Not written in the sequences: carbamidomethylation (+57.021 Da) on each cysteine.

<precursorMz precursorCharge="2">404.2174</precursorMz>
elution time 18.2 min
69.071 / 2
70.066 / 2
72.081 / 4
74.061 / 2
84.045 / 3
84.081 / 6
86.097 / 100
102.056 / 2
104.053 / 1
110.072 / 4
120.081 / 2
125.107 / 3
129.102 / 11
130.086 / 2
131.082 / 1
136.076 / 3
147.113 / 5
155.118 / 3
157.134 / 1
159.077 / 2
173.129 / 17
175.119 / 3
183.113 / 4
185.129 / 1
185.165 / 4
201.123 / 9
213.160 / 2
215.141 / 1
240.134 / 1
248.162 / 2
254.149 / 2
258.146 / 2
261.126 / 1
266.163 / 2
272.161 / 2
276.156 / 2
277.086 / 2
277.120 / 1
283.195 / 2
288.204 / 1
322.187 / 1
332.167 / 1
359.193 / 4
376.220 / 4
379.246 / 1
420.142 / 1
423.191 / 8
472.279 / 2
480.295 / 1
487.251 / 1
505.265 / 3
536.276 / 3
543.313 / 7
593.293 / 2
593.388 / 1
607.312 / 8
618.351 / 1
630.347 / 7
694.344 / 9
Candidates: {"LSAIM[Oxidation]EK": "99%"}
Formula: C34H62N8O12S
Monoisotopic mass: 806.4208 Da
Mass error: -0.7 ppm
Bond coverage: 6 of 6
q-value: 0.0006
Taxon: Mus musculus
Stretches of unproven order: none
Peak identities: immonium E-H2O = 84.045; immonium K-NH3 = 84.081; immonium L/I = 86.097; immonium E = 102.056; immonium M = 104.053; y1-H2O = 129.102; y1-NH3 = 130.086; SA-CO internal = 131.082; y1 = 147.113; AI-CO internal = 157.134; SA internal = 159.077; a2 = 173.129; b2-H2O = 183.113; AI internal = 185.129; b2 = 201.123; b3-H2O = 254.149; y2-H2O = 258.146; IM[Oxidation] internal = 261.126; b3 = 272.161; y2 = 276.156; M[Oxidation]E internal = 277.086; AIM[Oxidation] internal = 332.167; y3-CH4SO = 359.193; y3 = 423.191; y4-CH4SO = 472.279; y4 = 536.276; y5-CH4SO = 543.313; y5 = 607.312; y6-CH4SO = 630.347; y6 = 694.344
Likely interfering peptide: KHTLIIEGATK (3+), giving y2 = 248.162; b2 = 266.163; y4 = 376.220; b4 = 480.295; y5 = 505.265; y6 = 618.351

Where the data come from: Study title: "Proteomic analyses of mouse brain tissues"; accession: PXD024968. Organism: Mus musculus. The sample was digested using trypsin. These are HCD spectra acquired on Q Exactive HF.